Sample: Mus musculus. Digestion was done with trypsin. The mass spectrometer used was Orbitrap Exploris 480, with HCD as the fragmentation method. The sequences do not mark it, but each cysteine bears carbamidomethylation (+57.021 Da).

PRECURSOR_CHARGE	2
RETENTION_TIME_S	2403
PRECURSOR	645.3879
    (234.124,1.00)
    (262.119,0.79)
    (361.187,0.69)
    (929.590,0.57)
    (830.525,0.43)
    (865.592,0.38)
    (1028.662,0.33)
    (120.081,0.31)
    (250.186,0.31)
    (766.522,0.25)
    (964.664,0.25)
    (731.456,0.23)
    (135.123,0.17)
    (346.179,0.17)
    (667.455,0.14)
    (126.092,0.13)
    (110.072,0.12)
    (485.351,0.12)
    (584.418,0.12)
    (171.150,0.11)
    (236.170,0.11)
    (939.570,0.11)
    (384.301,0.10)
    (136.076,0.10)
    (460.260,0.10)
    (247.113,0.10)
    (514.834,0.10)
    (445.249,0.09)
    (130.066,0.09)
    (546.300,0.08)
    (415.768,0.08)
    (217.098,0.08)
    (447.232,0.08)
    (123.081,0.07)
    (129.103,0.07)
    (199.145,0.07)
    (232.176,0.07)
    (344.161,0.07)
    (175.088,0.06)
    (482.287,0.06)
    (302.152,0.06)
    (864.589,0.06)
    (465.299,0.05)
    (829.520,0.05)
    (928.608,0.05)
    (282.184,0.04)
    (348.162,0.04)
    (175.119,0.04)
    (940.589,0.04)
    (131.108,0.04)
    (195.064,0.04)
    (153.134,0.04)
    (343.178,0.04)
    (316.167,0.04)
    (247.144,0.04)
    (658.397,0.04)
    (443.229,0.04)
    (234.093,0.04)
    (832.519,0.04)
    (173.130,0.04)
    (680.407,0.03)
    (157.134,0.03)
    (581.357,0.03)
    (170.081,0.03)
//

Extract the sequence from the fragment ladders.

The precursor's neutral mass is 1288.761 Da, given m/z 645.3879 and charge 2+.

From the C-terminus, the y series, with water plus one proton (19.018) as its origin:
y1 153.134: +134.116 = K(+6.02)
y2 250.186: +97.052 = P
y3 384.301: +134.115 = K(+6.02)
y4 485.351: +101.050 = T
y5 584.418: +99.067 = V
y6 731.456: +147.038 = M(+15.99)
y7 830.525: +99.069 = V
y8 929.590: +99.065 = V
y9 1028.662: +99.072 = V
Taking the last y ion from MH+ leaves 261.11 = a gap that may be F + N (this step gives no order)

Stepping through the b ions from the N-terminus, beginning from a proton (1.007):
b2 262.119: +261.112 = a gap that may be F + N (this step gives no order)
b3 361.187: +99.068 = V
b4 460.260: +99.073 = V

That gives [gap 261.112]VVVM(+15.99)VTK(+6.02)PK(+6.02); these steps do not settle the rest.

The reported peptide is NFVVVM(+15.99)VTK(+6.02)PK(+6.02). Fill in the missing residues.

- NF: calculated 261.111, observed 261.112
Total: 1288.762 Da calculated, 1288.761 Da from the precursor.

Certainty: very strong
Fragment matches: [(120.081, "Imm-F"), (135.123, "y1-H2O"), (153.134, "y1"), (171.150, "int(VV-CO)"), (199.145, "int(VV)"), (232.176, "y2-H2O"), (234.124, "a2"), (236.170, "int(TK(+6.02))"), (247.113, "int(VM(+15.99))"), (247.144, "int(FV)"), (250.186, "y2"), (262.119, "b2"), (343.178, "b3-H2O"), (344.161, "b3-NH3"), (346.179, "int(VVM(+15.99))"), (348.162, "int(M(+15.99)VT)"), (361.187, "b3"), (384.301, "y3"), (415.768, "y7++"), (443.229, "b4-NH3"), (445.249, "int(VVVM(+15.99))"), (447.232, "int(VM(+15.99)VT)"), (460.260, "b4"), (465.299, "y8++"), (485.351, "y4"), (514.834, "y9++"), (584.418, "y5"), (667.455, "y6-CH4SO"), (731.456, "y6"), (766.522, "y7-CH4SO"), (830.525, "y7"), (865.592, "y8-CH4SO"), (929.590, "y8"), (964.664, "y9-CH4SO"), (1028.662, "y9")]